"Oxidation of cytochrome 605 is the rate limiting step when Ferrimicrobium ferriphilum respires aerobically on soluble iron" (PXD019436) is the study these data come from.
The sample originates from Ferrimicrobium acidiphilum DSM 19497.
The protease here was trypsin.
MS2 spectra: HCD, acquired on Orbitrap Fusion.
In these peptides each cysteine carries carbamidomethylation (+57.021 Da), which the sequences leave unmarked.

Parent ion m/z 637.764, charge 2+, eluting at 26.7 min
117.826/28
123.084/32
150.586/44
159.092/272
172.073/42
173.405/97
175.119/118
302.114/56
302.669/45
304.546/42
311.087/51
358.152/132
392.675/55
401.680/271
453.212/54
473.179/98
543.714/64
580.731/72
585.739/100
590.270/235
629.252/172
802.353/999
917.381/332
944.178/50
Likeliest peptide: NGWDPDHYDR
Confidence: 99%
Formula: C55H71N17O19; Monoisotopic mass: 1273.5112 Da; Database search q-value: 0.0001; Protein: L-2,4-diaminobutyrate decarboxylase (ddc, A0A0D8FQK6); Location: 397-406; Organism: Ferrimicrobium acidiphilum
Peak assignments:
y1: 175.12
y3: 453.21
y4: 590.27
y6: 802.35
y6 2+: 401.68
y7: 917.38
b2: 172.07
b3: 358.15
b4: 473.18
y6-H2O 2+: 392.68
y8-NH3 2+: 543.71
parent-NH3 2+: 629.25
int. WD: 302.11
imm(W): 159.09